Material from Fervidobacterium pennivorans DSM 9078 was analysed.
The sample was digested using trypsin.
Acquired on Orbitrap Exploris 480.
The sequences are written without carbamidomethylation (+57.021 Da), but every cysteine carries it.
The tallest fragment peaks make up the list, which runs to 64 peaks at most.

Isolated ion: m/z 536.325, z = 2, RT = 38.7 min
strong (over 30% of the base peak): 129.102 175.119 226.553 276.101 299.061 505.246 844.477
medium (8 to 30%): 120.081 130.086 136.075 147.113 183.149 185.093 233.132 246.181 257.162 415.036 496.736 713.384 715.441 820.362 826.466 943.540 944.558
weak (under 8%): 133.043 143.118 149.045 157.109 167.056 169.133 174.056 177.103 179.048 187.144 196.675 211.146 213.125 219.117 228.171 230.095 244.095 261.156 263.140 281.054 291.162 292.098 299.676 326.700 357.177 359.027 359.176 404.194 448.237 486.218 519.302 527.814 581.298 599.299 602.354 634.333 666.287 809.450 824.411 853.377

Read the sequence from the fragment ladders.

From precursor m/z 536.325 and charge 2+, the neutral mass comes to 1070.635 Da.

Reading the y ions from the C-terminus, with water plus a proton (19.018) as the start:
y1 147.113: +128.095 = K
y2 246.181: +99.068 = V
y? 602.354: +356.173 = a gap that this step does not resolve
y? 715.441: +113.087 = L/I
y? 844.477: +129.036 = E
y? 943.540: +99.063 = V
From the last y ion to the intact peptide (MH+): 128.10 = K

Take a proton (1.007) as the start and read the b series from the N-terminus:
b2 228.171: +227.164 = a gap that may be K + V (this step gives no order)
b? 713.384: +485.213 = a gap that this step does not resolve
b? 826.466: +113.082 = L/I
Gap between the last b ion and the whole peptide (MH+, less water): 227.17 = a gap that may be K + V (this step gives no order)

From b 713.384, y 602.354 and the neutral mass: 243.09 = a gap that may be D + Q, or E + N, or G + W (this step gives no order)

So far the sequence reads KVEL(243.09 Da)LVK, with masses in place of the unread parts. Leu and Ile weigh the same, so both are written L.

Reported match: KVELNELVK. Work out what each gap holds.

NE weighs 243.086, for the gap of 243.09.
The whole peptide comes to 1070.634 Da, against 1070.635 measured.

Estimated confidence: 99%
Explained peaks:
129.102,y1-H2O
130.086,y1-NH3
147.113,y1
211.146,b2-NH3
228.171,b2
246.181,y2
357.177,int. ELN
486.218,int. ELNE
527.814,p-NH3^2
602.354,y5
713.384,b6
715.441,y6
809.450,b7-NH3
826.466,b7
844.477,y7
943.540,y8